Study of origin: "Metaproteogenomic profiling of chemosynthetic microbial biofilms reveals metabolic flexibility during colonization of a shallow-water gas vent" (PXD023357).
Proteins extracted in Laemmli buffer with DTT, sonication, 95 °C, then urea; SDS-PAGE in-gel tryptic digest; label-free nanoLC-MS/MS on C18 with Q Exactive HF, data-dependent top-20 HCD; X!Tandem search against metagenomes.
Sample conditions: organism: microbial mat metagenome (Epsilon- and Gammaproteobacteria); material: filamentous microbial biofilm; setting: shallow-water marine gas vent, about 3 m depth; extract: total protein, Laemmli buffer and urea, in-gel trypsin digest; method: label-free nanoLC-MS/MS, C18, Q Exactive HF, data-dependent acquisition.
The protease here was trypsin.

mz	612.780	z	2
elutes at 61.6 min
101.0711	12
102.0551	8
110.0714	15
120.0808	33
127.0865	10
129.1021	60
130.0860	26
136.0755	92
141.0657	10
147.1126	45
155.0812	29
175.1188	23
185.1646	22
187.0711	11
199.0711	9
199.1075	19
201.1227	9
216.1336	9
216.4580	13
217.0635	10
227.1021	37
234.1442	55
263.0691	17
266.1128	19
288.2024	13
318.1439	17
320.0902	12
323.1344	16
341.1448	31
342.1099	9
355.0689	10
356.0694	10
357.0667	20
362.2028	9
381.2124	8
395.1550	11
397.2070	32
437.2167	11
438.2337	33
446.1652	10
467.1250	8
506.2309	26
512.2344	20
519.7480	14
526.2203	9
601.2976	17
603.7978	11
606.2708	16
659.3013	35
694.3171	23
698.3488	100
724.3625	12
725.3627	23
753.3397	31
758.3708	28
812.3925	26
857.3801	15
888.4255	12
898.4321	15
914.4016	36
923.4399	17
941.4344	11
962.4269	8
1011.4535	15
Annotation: 147.1126 y1, 234.1442 y2, 381.2124 y3, 438.2337 y4, 601.2976 y5, 698.3488 y6, 812.3925 y7, 941.4344 y8, 519.7480 y9 2+, 187.0711 b2, 129.1021 y1-H2O, 130.0860 y1-NH3, 216.1336 y2-H2O, 266.1128 b3-H2O, 395.1550 b4-H2O, 102.0551 a1, 318.1439 int. PYG, 323.1344 int. PEN-H2O, 341.1448 int. PEN, 120.0808 Imm-F, 136.0755 Imm-Y
Match: EGPENPYGFSK (0.99)
PTMs: none; Intensity explained: 47%; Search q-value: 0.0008; Measured neutral mass: 1223.545 Da; Order taken from the database: E1-G2